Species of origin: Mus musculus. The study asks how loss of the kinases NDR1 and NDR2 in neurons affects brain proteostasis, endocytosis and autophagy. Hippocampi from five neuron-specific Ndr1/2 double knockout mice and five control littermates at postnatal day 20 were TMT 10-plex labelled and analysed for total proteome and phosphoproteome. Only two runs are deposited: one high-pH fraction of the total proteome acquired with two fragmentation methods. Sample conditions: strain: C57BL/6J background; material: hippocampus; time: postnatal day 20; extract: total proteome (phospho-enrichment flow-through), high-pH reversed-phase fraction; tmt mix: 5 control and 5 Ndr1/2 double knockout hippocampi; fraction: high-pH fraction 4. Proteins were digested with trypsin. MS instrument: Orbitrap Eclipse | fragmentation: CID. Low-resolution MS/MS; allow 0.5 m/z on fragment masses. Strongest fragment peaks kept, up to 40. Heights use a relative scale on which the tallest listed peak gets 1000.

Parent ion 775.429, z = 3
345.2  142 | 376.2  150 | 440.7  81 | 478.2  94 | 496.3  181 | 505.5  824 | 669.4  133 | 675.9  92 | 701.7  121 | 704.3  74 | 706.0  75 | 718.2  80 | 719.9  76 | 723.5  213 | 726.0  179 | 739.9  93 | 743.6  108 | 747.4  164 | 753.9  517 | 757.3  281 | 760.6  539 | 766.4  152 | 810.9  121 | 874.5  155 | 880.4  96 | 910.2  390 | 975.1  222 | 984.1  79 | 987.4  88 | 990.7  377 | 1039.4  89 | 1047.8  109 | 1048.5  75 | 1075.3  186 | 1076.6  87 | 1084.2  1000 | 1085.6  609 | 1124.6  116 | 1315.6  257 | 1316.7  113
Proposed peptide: unassigned